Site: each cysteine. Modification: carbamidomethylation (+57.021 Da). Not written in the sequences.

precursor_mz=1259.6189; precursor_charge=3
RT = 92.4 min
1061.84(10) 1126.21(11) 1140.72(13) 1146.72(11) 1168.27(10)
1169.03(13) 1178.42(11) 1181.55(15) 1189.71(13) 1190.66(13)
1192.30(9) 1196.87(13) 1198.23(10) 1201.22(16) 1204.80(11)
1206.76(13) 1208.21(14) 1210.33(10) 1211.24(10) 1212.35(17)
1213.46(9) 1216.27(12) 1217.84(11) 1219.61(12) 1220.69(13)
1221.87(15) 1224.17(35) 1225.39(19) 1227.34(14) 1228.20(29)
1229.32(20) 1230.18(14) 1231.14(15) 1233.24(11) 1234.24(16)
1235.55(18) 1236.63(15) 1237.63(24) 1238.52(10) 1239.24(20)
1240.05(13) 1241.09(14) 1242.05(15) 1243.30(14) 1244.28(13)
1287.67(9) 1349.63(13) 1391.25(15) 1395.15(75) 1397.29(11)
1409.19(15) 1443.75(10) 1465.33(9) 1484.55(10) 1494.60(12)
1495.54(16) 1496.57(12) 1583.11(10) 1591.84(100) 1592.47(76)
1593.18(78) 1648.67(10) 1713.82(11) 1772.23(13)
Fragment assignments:
ion	m/z
y13	1484.55
y24 2+	1395.15
y28 2+	1591.84
b20 2+	1146.72
Rank 1: FAVYLPPQAESGKCPALYWLSGLTCTEQNFISK selected as M+1 (25%); FAVYLPPQ[Deamidated]AESGKCPALYWLSGLTCTEQNFISK (15%); other (60%)
A deamidated peptide is hard to tell from a heavier isotope of the unmodified one.

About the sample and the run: Digest: trypsin. The peptide ions were fragmented by CID. Fragment masses are of low resolution, good to about 0.5 m/z.